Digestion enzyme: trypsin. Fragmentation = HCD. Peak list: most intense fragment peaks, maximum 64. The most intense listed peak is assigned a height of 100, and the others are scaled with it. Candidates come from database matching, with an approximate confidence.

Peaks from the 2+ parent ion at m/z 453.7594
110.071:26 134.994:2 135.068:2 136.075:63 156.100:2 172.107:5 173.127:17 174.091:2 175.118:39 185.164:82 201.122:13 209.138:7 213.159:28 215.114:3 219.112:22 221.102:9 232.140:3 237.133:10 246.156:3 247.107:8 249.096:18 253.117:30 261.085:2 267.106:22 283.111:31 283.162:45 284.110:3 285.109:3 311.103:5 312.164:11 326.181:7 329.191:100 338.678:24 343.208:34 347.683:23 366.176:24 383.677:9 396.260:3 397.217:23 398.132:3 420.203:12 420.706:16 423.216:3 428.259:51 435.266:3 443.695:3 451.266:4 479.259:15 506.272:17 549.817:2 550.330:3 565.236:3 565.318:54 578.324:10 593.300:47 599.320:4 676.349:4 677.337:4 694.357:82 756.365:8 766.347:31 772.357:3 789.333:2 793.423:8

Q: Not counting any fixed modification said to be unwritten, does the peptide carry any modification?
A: No modifications to list.

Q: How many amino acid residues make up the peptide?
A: Its length is 8 residues.

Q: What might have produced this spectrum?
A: LVEHVPGR [99%]

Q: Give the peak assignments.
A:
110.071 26 H immonium
134.994 2 ?
135.068 2 ?
136.075 63 ?
156.100 2 ?
172.107 5 ?
173.127 17 ?
174.091 2 ?
175.118 39 y1
185.164 82 a2
201.122 13 ?
209.138 7 int(HV-CO)
213.159 28 b2
215.114 3 y2-NH3
219.112 22 ?
221.102 9 ?
232.140 3 y2
237.133 10 int(HV)
246.156 3 ?
247.107 8 ?
249.096 18 int(EH-H2O)
253.117 30 ?
261.085 2 ?
267.106 22 int(EH)
283.111 31 ?
283.162 45 y5++
284.110 3 ?
285.109 3 ?
311.103 5 ?
312.164 11 y3-NH3
326.181 7 ?
329.191 100 y3
338.678 24 y6-H2O++
343.208 34 ?
347.683 23 y6++
366.176 24 int(VEH)
383.677 9 ?
396.260 3 ?
397.217 23 y7++
398.132 3 ?
420.203 12 ?
420.706 16 ?
423.216 3 ?
428.259 51 y4
435.266 3 ?
443.695 3 ?
451.266 4 a4
479.259 15 b4
506.272 17 ?
549.817 2 ?
550.330 3 a5
565.236 3 ?
565.318 54 y5
578.324 10 b5
593.300 47 ?
599.320 4 ?
676.349 4 y6-H2O
677.337 4 y6-NH3
694.357 82 y6
756.365 8 ?
766.347 31 ?
772.357 3 ?
789.333 2 ?
793.423 8 y7

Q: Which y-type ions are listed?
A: y1, y2, y3, y4, y5, y6 and y7.

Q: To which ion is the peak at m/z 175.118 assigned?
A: m/z 175.118, ion y1, the last residue (R), charge 1+.

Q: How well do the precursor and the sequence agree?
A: theoretical_mz=453.7614; error=-4.5 ppm.